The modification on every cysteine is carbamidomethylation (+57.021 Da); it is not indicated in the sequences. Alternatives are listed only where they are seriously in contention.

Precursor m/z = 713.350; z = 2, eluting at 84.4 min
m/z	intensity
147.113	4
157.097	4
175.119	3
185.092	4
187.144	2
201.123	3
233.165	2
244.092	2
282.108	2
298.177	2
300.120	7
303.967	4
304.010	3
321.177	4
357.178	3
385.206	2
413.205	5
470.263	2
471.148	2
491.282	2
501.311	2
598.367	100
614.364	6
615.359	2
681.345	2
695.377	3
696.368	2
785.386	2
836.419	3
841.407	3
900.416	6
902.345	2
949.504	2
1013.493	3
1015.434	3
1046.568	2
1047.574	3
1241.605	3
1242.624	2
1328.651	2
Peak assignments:
y(1)+: 147.113
y(3)+: 321.177
y(5)+: 491.282
y(7)+: 785.386
y(8)+: 900.416
y(9)+: 1013.493
y(11)+: 1241.605
y(12)+: 1328.651
b(2)+: 185.092
b(3)+: 300.120
b(4)+: 413.205
y(8)-CH4SO+: 836.419
y(9)-CH4SO+: 949.504
b(3)-H2O+: 282.108
a(2)+: 157.097
a(4)+: 385.206
Proposed sequence: PSDLLDM(ox)FGISSK
Estimated confidence: 99%
Intensity explained: 26% | Bonds covered: 9 of 12 | Source protein: Transketolase-like protein 1 (TKTL1, Q2NL26) | Protein's organism: Bos taurus | Precursor neutral mass: 1424.685 Da | Order not fixed by the main ion series: M7-F8, G9-I10

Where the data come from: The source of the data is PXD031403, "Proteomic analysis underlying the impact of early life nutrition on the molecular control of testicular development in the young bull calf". Organism(s): Bos taurus. Sample details: material: testes parenchyma. Digest: trypsin. The fragmentation method was HCD, and the measurements were made on Q Exactive.